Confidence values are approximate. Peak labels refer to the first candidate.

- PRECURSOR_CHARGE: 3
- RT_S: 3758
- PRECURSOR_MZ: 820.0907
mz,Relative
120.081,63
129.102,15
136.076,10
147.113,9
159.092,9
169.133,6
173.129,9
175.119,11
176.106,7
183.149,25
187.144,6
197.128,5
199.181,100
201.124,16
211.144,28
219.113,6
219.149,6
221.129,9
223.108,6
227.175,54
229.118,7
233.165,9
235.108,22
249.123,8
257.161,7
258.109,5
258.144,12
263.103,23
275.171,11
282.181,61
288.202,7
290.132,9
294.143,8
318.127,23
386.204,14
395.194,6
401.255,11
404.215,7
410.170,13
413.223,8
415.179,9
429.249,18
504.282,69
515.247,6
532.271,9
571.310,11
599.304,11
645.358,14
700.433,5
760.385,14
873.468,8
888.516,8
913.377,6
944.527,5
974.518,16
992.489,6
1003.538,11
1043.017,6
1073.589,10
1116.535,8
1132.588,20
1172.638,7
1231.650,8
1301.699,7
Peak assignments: y1 147.11; y2 275.17; y3 404.22; y4 532.27; y5 645.36; y6 760.39; y7 873.47; y8 974.52; y9 1073.59; y11 1301.70; y17++ 992.49; y18++ 1043.02; y19++ 1116.54; b2 227.18; y1-H2O 129.10; y2-H2O 257.16; y2-NH3 258.14; y3-H2O 386.20; y4-NH3 515.25; a2 199.18; imm(F) 120.08
Rank 1: ILFTGN[Deamidated]MEHLEVVTLDIQEQK - strong
Molecular formula: C109H176N26O36S | Calculated mass: 2457.2461 Da | Matched intensity: 41% | Backbone bonds with an ion: 13 of 20 | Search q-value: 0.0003 | Organism: Mus musculus | Measured neutral mass: 2457.250 Da | Residues whose order the peaks leave open: G5-L10, E11-V12

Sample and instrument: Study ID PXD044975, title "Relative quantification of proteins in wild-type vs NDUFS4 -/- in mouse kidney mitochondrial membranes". The origin of the sample is Mus musculus. Recorded for this sample: material: kidney mitochondrial membranes; genotype: wild type; health: healthy; time: age 4-5 weeks. Proteins were digested with trypsin. Acquisition details: instrument Q Exactive HF, fragmentation HCD.